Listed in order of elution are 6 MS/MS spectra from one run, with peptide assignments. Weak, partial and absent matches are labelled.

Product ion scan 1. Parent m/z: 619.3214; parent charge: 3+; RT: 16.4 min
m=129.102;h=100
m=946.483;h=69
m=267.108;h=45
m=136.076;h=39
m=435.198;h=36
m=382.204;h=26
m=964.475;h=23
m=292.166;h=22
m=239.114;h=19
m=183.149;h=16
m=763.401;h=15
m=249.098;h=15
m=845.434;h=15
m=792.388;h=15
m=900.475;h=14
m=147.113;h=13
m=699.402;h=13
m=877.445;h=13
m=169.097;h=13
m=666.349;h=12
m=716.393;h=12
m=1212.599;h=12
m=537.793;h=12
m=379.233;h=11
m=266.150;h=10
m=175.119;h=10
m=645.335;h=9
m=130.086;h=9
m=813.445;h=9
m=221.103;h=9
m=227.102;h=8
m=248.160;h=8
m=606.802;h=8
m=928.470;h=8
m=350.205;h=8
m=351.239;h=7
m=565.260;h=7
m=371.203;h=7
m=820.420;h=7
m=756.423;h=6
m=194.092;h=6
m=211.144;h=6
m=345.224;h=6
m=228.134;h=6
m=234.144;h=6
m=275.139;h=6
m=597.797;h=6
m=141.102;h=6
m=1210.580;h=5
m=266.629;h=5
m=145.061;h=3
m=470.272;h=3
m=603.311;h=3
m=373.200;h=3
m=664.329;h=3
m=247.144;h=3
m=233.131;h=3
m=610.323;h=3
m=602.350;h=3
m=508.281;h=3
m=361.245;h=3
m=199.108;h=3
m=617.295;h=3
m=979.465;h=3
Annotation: 147.113 is y(1) +K, 248.160 is y(2) +T, 361.245 is y(3) +I, 508.281 is y(4) +M(+15.99), 666.349 is y(6) +GT, 763.401 is y(7) +P, 382.204 is y(7) 2+, 820.420 is y(8) +G, 877.445 is y(9) +G, 964.475 is y(10) +S, 664.329 is y(13) 2+ +TYV, 228.134 is b(2) +LN, 792.388 is b(7), 129.102 is y(1)-H2O, 130.086 is y(1)-NH3, 602.350 is y(6)-CH4SO, 699.402 is y(7)-CH4SO, 350.205 is y(7)-CH4SO 2+, 373.200 is y(7)-H2O 2+, 756.423 is y(8)-CH4SO, 813.445 is y(9)-CH4SO, 900.475 is y(10)-CH4SO, 617.295 is int. PGTM(+15.99)IT, 136.076 is Y immonium
First choice: LNKDGTYVSGGPGTM(+15.99)ITK with an M+1 precursor
Estimated probability: 0.99
Chemical formula: C79H131N21O28S
Theoretical neutral mass: 1853.9193 Da
Intensity explained: 44%
Bond coverage: 12 of 17

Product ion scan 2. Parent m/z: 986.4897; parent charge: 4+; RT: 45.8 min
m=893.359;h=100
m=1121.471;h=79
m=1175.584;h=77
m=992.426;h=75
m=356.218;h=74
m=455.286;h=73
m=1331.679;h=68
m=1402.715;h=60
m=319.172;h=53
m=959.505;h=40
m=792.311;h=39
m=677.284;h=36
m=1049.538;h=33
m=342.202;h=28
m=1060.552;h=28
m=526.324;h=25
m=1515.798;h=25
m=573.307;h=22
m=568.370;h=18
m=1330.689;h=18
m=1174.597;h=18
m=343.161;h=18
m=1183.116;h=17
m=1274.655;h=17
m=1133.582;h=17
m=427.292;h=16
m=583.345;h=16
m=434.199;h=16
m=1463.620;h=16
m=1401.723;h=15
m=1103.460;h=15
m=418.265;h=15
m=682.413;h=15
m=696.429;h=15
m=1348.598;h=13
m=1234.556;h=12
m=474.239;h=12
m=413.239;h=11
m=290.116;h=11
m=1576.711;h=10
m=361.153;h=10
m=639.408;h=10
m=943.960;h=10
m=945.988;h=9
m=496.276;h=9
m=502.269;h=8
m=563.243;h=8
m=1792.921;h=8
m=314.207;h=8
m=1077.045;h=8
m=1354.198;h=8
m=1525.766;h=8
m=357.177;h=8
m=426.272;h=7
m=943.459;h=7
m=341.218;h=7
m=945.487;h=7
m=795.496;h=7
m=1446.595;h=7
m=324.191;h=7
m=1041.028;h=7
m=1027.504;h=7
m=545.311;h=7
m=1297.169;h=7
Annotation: 319.172 is y(3) +GSR, 434.199 is y(4) +D, 563.243 is y(5) +E, 677.284 is y(6) +N, 792.311 is y(7) +D, 893.359 is y(8) +T, 992.426 is y(9) +V, 1121.471 is y(10) +E, 1234.556 is y(11) +L, 1348.598 is y(12) +N, 1463.620 is y(13) +D, 1576.711 is y(14) +L, 314.207 is b(3) +LVT, 502.269 is b(5) +GM, 573.307 is b(6) +A, 1049.538 is b(19) 2+, 1133.582 is b(21) 2+ +PA, 1183.116 is b(22) 2+ +V, 1297.169 is b(24) 2+ +LD, 1354.198 is b(25) 2+ +N, 1103.460 is y(10)-H2O, 1446.595 is y(13)-NH3, 1041.028 is b(19)-NH3 2+, 1174.597 is b(22)-NH3 2+, 1401.723 is b(26)-H2O 2+, 545.311 is a(6), 290.116 is int. TGM, 324.191 is int. LEV-H2O, 342.202 is int. LEV, 343.161 is int. LDN, 357.177 is int. IEN, 361.153 is int. TGMA, 496.276 is int. PAVLD
First choice: LVTGMAPIDKDQTGKWIENPAVLDNLEVTDNEDGSR with an M+2 precursor
Estimated probability: 0.90
Chemical formula: C168H270N46O61S
Theoretical neutral mass: 3939.9160 Da
Intensity explained: 51%
Bond coverage: 17 of 35
From protein: ABC transporter, substrate-binding protein, family 5 (RIL182_03276, C7G7D7)

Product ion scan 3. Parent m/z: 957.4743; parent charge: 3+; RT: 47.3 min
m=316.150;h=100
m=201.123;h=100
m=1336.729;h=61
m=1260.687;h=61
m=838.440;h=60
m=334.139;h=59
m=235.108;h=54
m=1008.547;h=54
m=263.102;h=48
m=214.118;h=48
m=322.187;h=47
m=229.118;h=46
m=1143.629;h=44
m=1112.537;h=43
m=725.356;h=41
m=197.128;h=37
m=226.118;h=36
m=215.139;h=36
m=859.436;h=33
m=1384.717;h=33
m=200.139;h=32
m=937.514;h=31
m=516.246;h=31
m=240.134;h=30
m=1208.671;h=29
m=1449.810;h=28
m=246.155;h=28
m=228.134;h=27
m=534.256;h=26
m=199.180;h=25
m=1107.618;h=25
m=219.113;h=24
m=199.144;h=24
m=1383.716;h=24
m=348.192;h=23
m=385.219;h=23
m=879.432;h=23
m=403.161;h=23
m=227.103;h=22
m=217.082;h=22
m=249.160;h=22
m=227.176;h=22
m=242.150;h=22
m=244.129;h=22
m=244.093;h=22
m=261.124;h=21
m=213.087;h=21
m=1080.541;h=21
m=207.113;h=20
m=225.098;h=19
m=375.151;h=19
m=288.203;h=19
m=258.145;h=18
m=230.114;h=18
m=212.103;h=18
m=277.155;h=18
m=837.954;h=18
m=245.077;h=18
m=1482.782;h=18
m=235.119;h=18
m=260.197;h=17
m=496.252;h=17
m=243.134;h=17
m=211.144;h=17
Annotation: 246.155 is y(2) +AR, 496.252 is y(4) +YS, 725.356 is y(6) +TQ, 838.440 is y(7) +L, 937.514 is y(8) +V, 1008.547 is y(9) +A, 1107.618 is y(10) +V, 1208.671 is y(11) +T, 1336.729 is y(12) +Q, 1449.810 is y(13) +I, 1112.537 is y(20) 2+, 201.123 is b(2) +SI, 316.150 is b(3) +D, 534.256 is b(5) +FA, 1080.541 is y(20)-CH4SO 2+, 516.246 is b(5)-H2O, 334.139 is int. DFA
First choice: SIDFALSN(+0.98)M(+15.99)SNSHIQTVAVLTQYSAR
Estimated probability: 0.45
Not ruled out: SIDFALSNM(+15.99)SN(+0.98)SHIQTVAVLTQYSAR (0.45)
The site of the modification is ambiguous.
From protein: Glucose-1-phosphate adenylyltransferase (glgD, C7G8C4)

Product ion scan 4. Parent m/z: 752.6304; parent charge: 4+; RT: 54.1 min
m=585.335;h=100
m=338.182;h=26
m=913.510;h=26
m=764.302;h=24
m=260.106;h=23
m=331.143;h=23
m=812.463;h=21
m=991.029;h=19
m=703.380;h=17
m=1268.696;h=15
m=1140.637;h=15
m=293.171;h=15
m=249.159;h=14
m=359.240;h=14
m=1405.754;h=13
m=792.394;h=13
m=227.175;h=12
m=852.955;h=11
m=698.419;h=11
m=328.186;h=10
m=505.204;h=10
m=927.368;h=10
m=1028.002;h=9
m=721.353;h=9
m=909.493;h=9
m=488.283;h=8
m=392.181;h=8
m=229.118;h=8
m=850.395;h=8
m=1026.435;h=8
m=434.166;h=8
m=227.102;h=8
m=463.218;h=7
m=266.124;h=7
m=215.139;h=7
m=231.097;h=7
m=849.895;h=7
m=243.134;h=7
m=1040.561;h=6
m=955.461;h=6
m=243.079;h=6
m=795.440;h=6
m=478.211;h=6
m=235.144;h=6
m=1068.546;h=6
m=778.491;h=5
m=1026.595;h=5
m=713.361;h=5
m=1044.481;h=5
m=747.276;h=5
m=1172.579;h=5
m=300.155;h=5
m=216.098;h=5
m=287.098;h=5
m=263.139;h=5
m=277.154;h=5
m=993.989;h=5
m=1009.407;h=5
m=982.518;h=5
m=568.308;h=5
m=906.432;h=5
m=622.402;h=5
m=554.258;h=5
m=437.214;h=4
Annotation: 359.240 is y(3) +LAR, 488.283 is y(4) +E, 585.335 is y(5) +P, 293.171 is y(5) 2+, 698.419 is y(6) +L, 812.463 is y(7) +N, 913.510 is y(8) +T, 1026.595 is y(9) +I, 1140.637 is y(10) +N, 1268.696 is y(11) +Q, 1405.754 is y(12) +H, 703.380 is y(12) 2+, 795.440 is y(14) 2+ +AI, 852.955 is y(15) 2+ +D, 909.493 is y(16) 2+ +I, 991.029 is y(17) 2+ +Y, 1040.561 is y(18) 2+ +V, 260.106 is b(2) +MQ, 331.143 is b(3) +A, 478.211 is b(4) +F, 764.302 is b(7) +GND, 927.368 is b(8) +Y, 1026.435 is b(9) +V, 568.308 is y(5)-NH3, 982.518 is y(17)-NH3 2+, 243.079 is b(2)-NH3, 747.276 is b(7)-NH3, 1009.407 is b(9)-NH3, 215.139 is int. IT, 216.098 is int. TN, 227.102 is int. PE, 229.118 is int. ID, 235.144 is int. YV-CO, 243.134 is int. EL, 249.159 is int. YI-CO, 263.139 is int. YV, 266.124 is int. HQ, 277.154 is int. YI, 287.098 is int. GND, 300.155 is int. IDA, 392.181 is int. YID, 434.166 is int. FGND, 437.214 is int. DAIH, 463.218 is int. YIDA
First choice: MQAFGNDYVYIDAIHQNITNLPELAR with an M+1 precursor
Estimated probability: 0.99
Chemical formula: C134H204N36O41S
Theoretical neutral mass: 3005.4705 Da
Intensity explained: 77%
Bond coverage: 19 of 25
From protein: Diaminopimelate epimerase (dapF, C7GD72)

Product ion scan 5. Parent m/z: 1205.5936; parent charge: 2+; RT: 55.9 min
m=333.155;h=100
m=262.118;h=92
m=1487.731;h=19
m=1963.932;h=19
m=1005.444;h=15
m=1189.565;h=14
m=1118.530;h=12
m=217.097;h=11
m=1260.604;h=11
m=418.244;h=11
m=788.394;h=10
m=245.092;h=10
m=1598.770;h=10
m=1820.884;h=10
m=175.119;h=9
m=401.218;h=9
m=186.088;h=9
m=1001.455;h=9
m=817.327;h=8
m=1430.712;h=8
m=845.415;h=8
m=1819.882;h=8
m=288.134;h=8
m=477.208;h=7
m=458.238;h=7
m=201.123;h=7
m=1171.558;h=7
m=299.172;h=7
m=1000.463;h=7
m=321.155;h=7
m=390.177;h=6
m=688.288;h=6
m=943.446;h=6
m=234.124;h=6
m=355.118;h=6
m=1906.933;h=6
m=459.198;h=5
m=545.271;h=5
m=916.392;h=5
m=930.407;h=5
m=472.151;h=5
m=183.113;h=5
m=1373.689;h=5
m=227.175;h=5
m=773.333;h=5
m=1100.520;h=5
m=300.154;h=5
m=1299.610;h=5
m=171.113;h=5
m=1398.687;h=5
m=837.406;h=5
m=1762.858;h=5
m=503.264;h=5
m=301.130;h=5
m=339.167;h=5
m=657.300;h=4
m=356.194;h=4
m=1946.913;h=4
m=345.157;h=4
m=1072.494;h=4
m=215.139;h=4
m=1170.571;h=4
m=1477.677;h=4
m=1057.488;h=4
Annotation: 788.394 is y(7), 845.415 is y(8) +G, 1005.444 is y(9) +C(+57.02), 1118.530 is y(10) +L, 1189.565 is y(11) +A, 1260.604 is y(12) +A, 1373.689 is y(13) +L, 1430.712 is y(14) +G, 1487.731 is y(15) +G, 1762.858 is y(17) +FQ, 1819.882 is y(18) +G, 1963.932 is y(20) +GS, 262.118 is b(2) +FN, 333.155 is b(3) +A, 503.264 is b(5) +IG, 171.113 is y(2)-H2O, 300.154 is y(3)-H2O, 1100.520 is y(10)-H2O, 1171.558 is y(11)-H2O, 1598.770 is y(16)-NH3, 1946.913 is y(20)-NH3, 245.092 is b(2)-NH3, 234.124 is a(2), 186.088 is int. NA, 299.172 is int. NAI, 301.130 is int. HY, 345.157 is int. ALC(+57.02), 355.118 is int. C(+57.02)GH, 356.194 is int. NAIG, 390.177 is int. GFQG, 1820.884 is y(18) 13C
First choice: FNAIGSGFQGGLAALC(+57.02)GHYGIEVA with an M+1 precursor
Estimated probability: 0.99
Chemical formula: C108H161N29O32S
Theoretical neutral mass: 2408.1583 Da
Intensity explained: 68%
Bond coverage: 15 of 23
From protein: Bacterial stress protein (yceD_2, C7G892)

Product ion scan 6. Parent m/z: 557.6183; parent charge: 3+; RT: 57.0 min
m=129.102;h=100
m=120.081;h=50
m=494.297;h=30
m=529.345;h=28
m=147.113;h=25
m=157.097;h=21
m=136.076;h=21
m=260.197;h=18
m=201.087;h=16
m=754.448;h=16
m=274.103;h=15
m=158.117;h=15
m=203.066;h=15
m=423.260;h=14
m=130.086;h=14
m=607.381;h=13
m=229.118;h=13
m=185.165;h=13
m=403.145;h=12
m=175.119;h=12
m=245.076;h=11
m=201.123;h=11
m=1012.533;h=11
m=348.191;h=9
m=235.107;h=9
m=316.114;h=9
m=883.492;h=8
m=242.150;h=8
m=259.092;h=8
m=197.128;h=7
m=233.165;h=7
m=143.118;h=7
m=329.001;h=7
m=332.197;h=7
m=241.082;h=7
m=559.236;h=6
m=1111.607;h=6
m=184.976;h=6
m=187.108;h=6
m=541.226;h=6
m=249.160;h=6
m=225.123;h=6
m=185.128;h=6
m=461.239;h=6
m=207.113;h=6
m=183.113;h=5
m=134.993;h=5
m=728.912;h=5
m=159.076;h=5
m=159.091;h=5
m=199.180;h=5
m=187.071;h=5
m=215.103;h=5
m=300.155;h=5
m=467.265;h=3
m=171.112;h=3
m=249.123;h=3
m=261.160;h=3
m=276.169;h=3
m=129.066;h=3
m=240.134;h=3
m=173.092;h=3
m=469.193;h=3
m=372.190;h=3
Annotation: 147.113 is y(1) +K, 260.197 is y(2) +I, 423.260 is y(3) +Y, 494.297 is y(4) +A, 607.381 is y(5) +I, 754.448 is y(6) +F, 883.492 is y(7) +E, 1012.533 is y(8) +E, 1111.607 is y(9) +V, 157.097 is b(2) +GV, 559.236 is b(6), 130.086 is y(1)-NH3, 541.226 is b(6)-H2O, 129.102 is a(2), 159.076 is int. DA-CO, 173.092 is int. AE-CO, 185.128 is int. IA, 187.071 is int. DA, 187.108 is int. VS, 201.087 is int. AE, 201.123 is int. EV-CO, 203.066 is int. SD, 207.113 is int. AY-CO, 229.118 is int. EV, 233.165 is int. FI-CO, 235.107 is int. AY, 241.082 is int. EE-H2O, 259.092 is int. EE, 261.160 is int. FI, 274.103 is int. SDA, 300.155 is int. AEV, 316.114 is int. DAE, 332.197 is int. FIA, 348.191 is int. IAY, 403.145 is int. SDAE, 461.239 is int. EFIA, 120.081 is F immonium, 136.076 is Y immonium
First choice: GVSDAEVEEFIAYIK with an M+1 precursor
Estimated probability: 0.99
Chemical formula: C76H116N16O26
Theoretical neutral mass: 1668.8247 Da
Intensity explained: 75%
Bond coverage: 10 of 14
From protein: DUF1002 domain-containing protein (RIL182_01082, C7G6H8)

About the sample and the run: Sample: Roseburia intestinalis L1-82. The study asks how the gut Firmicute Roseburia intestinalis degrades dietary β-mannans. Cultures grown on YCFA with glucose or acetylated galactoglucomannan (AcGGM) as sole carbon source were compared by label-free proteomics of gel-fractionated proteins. Recorded for this sample: strain: L1-82; genome: PRJNA30005; medium: YCFA with 0.5% glucose; time: mid-exponential phase. Enzyme used for proteolysis: trypsin. The measurements used Q Exactive as the mass spectrometer and HCD for fragmentation.